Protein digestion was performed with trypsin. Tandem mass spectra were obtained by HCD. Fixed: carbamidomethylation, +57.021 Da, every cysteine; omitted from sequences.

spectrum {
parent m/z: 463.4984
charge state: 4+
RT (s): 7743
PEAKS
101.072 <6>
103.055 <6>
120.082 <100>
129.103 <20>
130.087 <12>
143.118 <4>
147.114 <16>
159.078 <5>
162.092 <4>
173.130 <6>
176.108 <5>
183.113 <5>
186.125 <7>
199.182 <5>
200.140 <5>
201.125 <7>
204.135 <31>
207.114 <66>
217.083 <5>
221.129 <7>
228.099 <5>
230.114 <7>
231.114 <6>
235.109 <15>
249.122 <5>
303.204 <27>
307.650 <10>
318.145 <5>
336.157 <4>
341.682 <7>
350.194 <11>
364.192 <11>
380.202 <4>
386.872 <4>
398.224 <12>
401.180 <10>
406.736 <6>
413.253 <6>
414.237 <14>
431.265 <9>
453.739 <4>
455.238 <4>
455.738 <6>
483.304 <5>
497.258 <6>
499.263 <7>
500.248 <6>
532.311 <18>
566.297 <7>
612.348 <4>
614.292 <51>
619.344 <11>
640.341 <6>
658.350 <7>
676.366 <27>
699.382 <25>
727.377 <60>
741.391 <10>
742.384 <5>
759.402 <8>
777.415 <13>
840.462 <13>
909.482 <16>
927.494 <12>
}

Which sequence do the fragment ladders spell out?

Charge 4+ and m/z 463.4984 put the neutral mass of the precursor at 1849.964 Da.

From the C-terminus, the y series, with water plus one proton (19.018) as its origin:
y1 147.114: +128.096 = K
y2 204.135: +57.021 = G
y3 303.204: +99.069 = V
y4 431.265: +128.061 = Q
y5 532.311: +101.046 = T
y6 619.344: +87.033 = S
y7 676.366: +57.022 = G
y8 777.415: +101.049 = T
From the final y ion to the full peptide (MH+): 1073.56 = an open gap

b series (read from the N-terminus; start 1.007, a proton):
b(n) 401.180: +400.173 = an open gap
b(n) 500.248: +99.068 = V
b(n) 614.292: +114.044 = N
b(n) 727.377: +113.085 = L/I
b(n) 840.462: +113.085 = L/I
b(n) 927.494: +87.032 = S

b 927.494 plus y 777.415 differs from the neutral mass plus two protons by 147.07 = F

The steps fix <400.173>VNLLSFTGSTQVGK, where a mass stands for residues that they leave open. Mass does not tell L from I, so L stands for either.

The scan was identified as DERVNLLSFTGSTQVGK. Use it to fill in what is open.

DER weighs 400.171, for the gap of 400.173.
Calculated mass 1849.953 Da; observed 1849.964 Da.

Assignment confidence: 0.99
Labelled peaks:
- immonium Q, 101.072
- immonium F, 120.082
- y1-H2O, 129.103
- y1-NH3, 130.087
- y1, 147.114
- int(TG), 159.078
- int(LS-CO), 173.130
- int(LS-H2O), 183.113
- y2-H2O, 186.125
- int(LS), 201.125
- y2, 204.135
- int(SF-CO), 207.114
- a2, 217.083
- int(FT-CO), 221.129
- int(TQ), 230.114
- int(FT-H2O), 231.114
- int(SF), 235.109
- int(FT), 249.122
- y3, 303.204
- b5^2, 307.650
- int(SFT-H2O), 318.145
- int(SFT), 336.157
- b6^2, 364.192
- y8-H2O^2, 380.202
- b3, 401.180
- y4-H2O, 413.253
- y4-NH3, 414.237
- y4, 431.265
- y9-H2O^2, 453.739
- b8-NH3^2, 455.738
- int(RVNL), 483.304
- y10-H2O^2, 497.258
- int(ERVN), 499.263
- b4, 500.248
- y5, 532.311
- b5, 614.292
- y6, 619.344
- y7-H2O, 658.350
- y7, 676.366
- a6, 699.382
- b6, 727.377
- y8-H2O, 759.402
- y8, 777.415
- b7, 840.462
- b8-H2O, 909.482
- b8, 927.494